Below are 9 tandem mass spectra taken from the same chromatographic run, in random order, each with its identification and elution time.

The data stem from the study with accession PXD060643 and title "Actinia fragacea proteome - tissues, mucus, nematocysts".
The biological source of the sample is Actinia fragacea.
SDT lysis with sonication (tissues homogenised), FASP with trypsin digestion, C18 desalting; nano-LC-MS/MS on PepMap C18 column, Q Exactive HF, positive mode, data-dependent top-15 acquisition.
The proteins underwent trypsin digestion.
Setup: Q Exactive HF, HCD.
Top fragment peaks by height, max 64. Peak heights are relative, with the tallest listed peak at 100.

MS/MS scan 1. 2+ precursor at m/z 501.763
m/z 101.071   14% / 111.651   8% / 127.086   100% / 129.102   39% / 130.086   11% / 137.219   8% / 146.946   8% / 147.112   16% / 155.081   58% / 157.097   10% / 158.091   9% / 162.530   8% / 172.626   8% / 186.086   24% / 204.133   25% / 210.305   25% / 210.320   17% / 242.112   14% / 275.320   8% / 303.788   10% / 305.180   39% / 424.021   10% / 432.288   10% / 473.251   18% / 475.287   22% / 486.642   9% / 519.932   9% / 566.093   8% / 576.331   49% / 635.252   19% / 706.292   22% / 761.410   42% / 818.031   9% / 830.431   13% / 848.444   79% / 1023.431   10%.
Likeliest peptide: GPSGQTGLTGK
How sure: high, 99%
Ions assigned: 101.071 = imm Q | 127.086 = a2 | 129.102 = y1-18 | 130.086 = y1-17 | 147.112 = y1 | 155.081 = b2 | 158.091 = internal-GQ-28 | 186.086 = internal-GQ | 204.133 = y2 | 242.112 = b3 | 305.180 = y3 | 473.251 = y10(2+) | 475.287 = y5 | 576.331 = y6 | 761.410 = y8 | 830.431 = y9-18 | 848.444 = y9
Elution time: 10.3 minutes

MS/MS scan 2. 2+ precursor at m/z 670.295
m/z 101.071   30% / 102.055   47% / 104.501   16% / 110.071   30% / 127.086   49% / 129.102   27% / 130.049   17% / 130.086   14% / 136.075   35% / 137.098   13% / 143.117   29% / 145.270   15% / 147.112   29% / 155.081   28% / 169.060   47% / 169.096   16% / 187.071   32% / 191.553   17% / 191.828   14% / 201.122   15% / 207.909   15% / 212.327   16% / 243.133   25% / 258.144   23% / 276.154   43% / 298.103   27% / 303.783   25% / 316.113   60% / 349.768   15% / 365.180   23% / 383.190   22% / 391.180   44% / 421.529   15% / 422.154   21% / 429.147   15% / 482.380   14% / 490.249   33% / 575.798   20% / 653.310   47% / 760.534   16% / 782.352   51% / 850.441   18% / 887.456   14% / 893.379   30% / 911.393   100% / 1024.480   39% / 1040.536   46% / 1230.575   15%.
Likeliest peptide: EGEIEEYVDEK
How sure: high, 99%
Ions assigned: 102.055 = a1 | 129.102 = y1-18 | 130.086 = y1-17 | 136.075 = imm Y | 147.112 = y1 | 169.060 = b2-18 | 187.071 = b2 | 243.133 = internal-EI | 258.144 = y2-18 | 276.154 = y2 | 298.103 = b3-18 | 316.113 = b3 | 391.180 = y3 | 422.154 = internal-EEY | 490.249 = y4 | 653.310 = y5 | 782.352 = y6 | 893.379 = y7-18 | 911.393 = y7 | 1024.480 = y8
Elution time: 36.5 minutes

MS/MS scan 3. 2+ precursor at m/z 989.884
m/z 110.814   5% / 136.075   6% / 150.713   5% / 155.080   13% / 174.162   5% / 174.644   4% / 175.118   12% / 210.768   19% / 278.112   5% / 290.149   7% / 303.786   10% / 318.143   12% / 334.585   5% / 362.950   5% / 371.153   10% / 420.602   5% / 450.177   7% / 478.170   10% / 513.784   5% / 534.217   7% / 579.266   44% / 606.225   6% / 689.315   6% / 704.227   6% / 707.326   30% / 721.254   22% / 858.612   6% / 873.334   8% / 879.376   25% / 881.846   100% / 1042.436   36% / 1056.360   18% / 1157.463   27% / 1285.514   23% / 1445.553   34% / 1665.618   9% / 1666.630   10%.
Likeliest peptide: TDPGYC(cam)QDYGDQPFC(cam)R
How sure: high, 99%
Ions assigned: 136.075 = imm Y | 155.080 = internal-PG | 175.118 = y1 | 318.143 = internal-PGY | 371.153 = b4 | 478.170 = internal-PGYC(cam) | 534.217 = b5 | 579.266 = y4 | 707.326 = y5 | 721.254 = internal-PGYC(cam)QD | 873.334 = y14-17(2+) | 879.376 = y7 | 881.846 = y14(2+) | 1042.436 = y8 | 1157.463 = y9 | 1285.514 = y10 | 1445.553 = y11
Elution time: 40.3 minutes

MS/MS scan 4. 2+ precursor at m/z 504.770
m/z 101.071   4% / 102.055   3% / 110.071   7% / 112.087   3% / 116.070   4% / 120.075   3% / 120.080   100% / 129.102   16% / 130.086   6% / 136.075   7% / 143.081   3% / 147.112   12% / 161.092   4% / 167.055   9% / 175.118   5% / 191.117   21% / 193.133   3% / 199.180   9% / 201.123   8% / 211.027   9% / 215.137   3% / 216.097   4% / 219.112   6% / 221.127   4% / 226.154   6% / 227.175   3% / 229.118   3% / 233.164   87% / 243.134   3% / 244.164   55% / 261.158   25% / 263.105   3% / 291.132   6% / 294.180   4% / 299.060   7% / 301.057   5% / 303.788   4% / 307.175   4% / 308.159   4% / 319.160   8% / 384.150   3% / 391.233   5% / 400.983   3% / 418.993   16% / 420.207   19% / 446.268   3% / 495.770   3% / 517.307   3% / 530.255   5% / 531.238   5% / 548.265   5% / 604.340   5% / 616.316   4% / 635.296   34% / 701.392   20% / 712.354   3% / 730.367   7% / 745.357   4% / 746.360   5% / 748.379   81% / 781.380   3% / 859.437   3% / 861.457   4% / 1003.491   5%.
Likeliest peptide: FILSQTGDK
How sure: high, 99%
Ions assigned: 101.071 = imm Q | 120.080 = imm F | 129.102 = y1-18 | 130.086 = y1-17 | 147.112 = y1 | 199.180 = internal-IL-28 | 201.123 = internal-LS | 216.097 = internal-SQ | 227.175 = internal-IL | 233.164 = a2 | 261.158 = b2 | 319.160 = y3 | 420.207 = y4 | 530.255 = y5-18 | 531.238 = y5-17 | 548.265 = y5 | 635.296 = y6 | 730.367 = b7-17 | 748.379 = y7 | 861.457 = y8
Elution time: 29.1 minutes

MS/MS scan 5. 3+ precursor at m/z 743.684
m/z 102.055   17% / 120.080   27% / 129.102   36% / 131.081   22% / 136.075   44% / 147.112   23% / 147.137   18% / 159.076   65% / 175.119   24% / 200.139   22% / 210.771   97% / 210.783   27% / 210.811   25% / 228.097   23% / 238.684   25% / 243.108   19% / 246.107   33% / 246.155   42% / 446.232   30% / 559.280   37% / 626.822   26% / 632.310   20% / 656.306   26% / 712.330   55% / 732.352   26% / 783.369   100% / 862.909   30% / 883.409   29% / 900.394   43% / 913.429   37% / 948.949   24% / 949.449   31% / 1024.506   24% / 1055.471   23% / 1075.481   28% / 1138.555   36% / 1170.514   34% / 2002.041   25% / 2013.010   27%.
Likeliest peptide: TGSSATEDQTLNQIAHEAEAR
How sure: high, 99%
Ions assigned: 102.055 = imm E | 131.081 = a2 | 159.076 = b2 | 175.119 = y1 | 228.097 = b3-18 | 243.108 = internal-NQ | 246.107 = b3 | 246.155 = y2 | 446.232 = y4 | 712.330 = y6 | 783.369 = y7 | 862.909 = y15(2+) | 913.429 = y16(2+) | 948.949 = y17(2+) | 949.449 = y17(2+) iso1 | 1024.506 = y9 | 1138.555 = y10
Elution time: 45.0 minutes

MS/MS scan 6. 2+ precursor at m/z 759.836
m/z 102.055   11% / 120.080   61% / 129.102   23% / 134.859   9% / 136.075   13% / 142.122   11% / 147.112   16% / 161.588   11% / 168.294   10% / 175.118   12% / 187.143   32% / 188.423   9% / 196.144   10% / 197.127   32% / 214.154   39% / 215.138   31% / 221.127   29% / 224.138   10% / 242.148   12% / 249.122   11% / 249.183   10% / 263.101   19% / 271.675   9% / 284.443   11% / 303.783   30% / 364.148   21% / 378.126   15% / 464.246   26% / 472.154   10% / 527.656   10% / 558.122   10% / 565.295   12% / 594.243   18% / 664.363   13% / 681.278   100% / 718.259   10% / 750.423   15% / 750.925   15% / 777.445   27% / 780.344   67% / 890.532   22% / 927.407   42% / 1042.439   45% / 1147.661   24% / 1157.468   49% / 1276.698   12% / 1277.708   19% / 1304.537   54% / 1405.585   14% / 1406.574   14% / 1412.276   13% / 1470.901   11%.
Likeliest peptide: ITFDDFVSC(cam)C(cam)VR
How sure: high, 99%
Ions assigned: 120.080 = imm F | 175.118 = y1 | 187.143 = a2 | 197.127 = b2-18 | 215.138 = b2 | 221.127 = internal-TF-28 | 249.122 = internal-TF | 263.101 = internal-FD | 364.148 = internal-TFD | 378.126 = internal-FDD | 594.243 = y4 | 681.278 = y5 | 780.344 = y6 | 927.407 = y7 | 1042.439 = y8 | 1157.468 = y9 | 1304.537 = y10 | 1405.585 = y11
Elution time: 60.7 minutes

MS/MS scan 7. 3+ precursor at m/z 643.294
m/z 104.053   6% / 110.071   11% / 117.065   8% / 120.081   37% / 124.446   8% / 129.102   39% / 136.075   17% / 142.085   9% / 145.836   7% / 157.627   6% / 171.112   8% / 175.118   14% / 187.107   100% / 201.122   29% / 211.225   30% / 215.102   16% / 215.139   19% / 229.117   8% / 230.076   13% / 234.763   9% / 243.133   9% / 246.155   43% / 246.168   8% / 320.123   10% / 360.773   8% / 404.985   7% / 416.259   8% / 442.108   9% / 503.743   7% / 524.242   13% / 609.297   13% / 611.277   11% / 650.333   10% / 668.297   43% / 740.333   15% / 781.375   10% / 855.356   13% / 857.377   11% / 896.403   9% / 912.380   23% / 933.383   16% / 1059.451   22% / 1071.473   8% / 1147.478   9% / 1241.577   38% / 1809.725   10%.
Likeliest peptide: DVNDDKPTFDLGSYDAR
How sure: high, 99%
Ions assigned: 120.081 = imm F | 136.075 = imm Y | 171.112 = internal-LG | 175.118 = y1 | 187.107 = a2 | 201.122 = internal-DL-28 | 215.102 = b2 | 229.117 = internal-DL | 230.076 = internal-ND | 246.155 = y2 | 524.242 = y4 | 611.277 = y5 | 668.297 = y6 | 781.375 = y7 | 857.377 = y15(2+) | 896.403 = y8 | 1147.478 = b10 | 1241.577 = y11
Elution time: 47.0 minutes

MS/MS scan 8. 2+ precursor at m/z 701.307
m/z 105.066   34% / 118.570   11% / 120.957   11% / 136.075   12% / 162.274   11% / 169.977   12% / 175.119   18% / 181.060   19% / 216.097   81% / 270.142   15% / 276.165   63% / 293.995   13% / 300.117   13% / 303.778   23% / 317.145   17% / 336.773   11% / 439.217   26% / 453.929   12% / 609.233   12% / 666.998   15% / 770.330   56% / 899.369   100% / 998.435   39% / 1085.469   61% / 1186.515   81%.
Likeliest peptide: SQTSVESYEDTR
How sure: high, 99%
Ions assigned: 136.075 = imm Y | 175.119 = y1 | 216.097 = b2 | 276.165 = y2 | 300.117 = b3-17 | 317.145 = b3 | 770.330 = y6 | 899.369 = y7 | 998.435 = y8 | 1085.469 = y9 | 1186.515 = y10
Elution time: 21.8 minutes

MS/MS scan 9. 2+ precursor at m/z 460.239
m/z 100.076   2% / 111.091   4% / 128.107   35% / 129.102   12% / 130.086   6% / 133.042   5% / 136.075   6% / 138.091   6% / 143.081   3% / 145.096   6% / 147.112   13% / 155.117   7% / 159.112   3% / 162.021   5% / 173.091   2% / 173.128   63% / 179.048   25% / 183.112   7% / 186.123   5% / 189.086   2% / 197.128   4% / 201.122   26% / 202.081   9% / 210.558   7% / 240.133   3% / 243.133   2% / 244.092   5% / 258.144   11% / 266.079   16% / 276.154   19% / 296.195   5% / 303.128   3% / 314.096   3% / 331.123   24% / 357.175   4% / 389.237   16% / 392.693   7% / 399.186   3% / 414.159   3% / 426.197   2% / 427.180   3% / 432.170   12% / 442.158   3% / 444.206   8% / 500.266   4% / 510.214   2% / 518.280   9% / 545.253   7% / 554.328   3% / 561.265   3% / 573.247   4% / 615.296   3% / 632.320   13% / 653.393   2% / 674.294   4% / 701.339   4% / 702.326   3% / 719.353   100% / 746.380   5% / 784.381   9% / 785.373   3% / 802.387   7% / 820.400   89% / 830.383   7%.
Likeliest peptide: VTSNELEK
How sure: high, 99%
Ions assigned: 129.102 = y1-18 | 130.086 = y1-17 | 147.112 = y1 | 173.128 = a2 | 183.112 = b2-18 | 189.086 = internal-TS | 201.122 = b2 | 202.081 = internal-SN | 243.133 = internal-EL | 244.092 = internal-NE | 258.144 = y2-18 | 276.154 = y2 | 303.128 = internal-TSN | 331.123 = internal-SNE | 357.175 = internal-NEL | 389.237 = y3 | 432.170 = internal-TSNE | 444.206 = internal-SNEL | 500.266 = y4-18 | 518.280 = y4 | 615.296 = y5-17 | 632.320 = y5 | 701.339 = y6-18 | 702.326 = y6-17 | 719.353 = y6 | 802.387 = y7-18 | 820.400 = y7
Elution time: 11.3 minutes